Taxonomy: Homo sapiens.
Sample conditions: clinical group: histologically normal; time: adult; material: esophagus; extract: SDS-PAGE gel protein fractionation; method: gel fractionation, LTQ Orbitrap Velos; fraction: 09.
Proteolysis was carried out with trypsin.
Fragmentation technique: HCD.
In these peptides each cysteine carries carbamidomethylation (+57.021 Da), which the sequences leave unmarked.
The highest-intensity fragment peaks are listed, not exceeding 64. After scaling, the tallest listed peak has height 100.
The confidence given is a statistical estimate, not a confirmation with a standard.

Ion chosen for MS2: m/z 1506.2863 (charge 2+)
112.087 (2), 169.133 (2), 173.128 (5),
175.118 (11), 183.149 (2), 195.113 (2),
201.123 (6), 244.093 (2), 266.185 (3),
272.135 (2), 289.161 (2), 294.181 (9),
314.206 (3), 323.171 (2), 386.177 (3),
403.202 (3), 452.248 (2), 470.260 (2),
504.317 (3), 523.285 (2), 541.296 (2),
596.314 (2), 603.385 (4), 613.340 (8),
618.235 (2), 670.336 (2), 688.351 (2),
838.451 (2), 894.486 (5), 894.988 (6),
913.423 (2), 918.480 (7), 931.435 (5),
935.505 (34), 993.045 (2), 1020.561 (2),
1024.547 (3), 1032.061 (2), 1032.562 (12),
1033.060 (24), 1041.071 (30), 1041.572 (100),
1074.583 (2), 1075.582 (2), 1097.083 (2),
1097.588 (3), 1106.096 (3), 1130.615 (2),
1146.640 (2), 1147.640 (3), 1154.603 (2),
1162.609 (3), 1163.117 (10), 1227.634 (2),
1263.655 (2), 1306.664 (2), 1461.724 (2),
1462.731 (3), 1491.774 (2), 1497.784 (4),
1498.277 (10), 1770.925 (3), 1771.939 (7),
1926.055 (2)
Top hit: SLLSSAENEPPVPLVSNWRPPQPINNR
Assignment confidence: good
Next best: none
Mods: none; Chemical formula: C133H211N39O41; Calculated mass: 3010.5625 Da; Precursor mass error: -1.5 ppm; Cleavages seen: 11 of 26
Peak assignments: 112.087 imm R-NH3, 173.128 a2+, 175.118 y1+, 195.113 int PP, 201.123 b2+, 244.093 int EN, 272.135 y2-NH3+, 289.161 y2+, 294.181 int PPV, 314.206 b3+, 323.171 int PPQ, 386.177 y3-NH3+, 403.202 y3+, 470.260 b5-H2O+, 504.317 int PPVPL, 541.296 b6-H2O+, 596.314 y5-NH3+, 603.385 int PPVPLV, 613.340 y5+, 670.336 b7-H2O+, 688.351 b7+, 838.451 y7+, 894.486 y15++, 894.988 y15++ iso1, 913.423 b9-H2O+, 918.480 y8-NH3+, 931.435 b9+, 935.505 y8+, 1032.061 y18-H2O++, 1032.562 y18-NH3++, 1033.060 y18-NH3++ iso1, 1041.071 y18++, 1074.583 y9-NH3+, 1075.582 y9-NH3+ iso1, 1097.083 y19-NH3++, 1097.588 y19-NH3++ iso1, 1162.609 y20++, 1461.724 y12-NH3+, 1462.731 y12-NH3+ iso1, 1497.784 parent-NH3++, 1498.277 parent-NH3++ iso1, 1770.925 y15-NH3+, 1771.939 y15-NH3+ iso1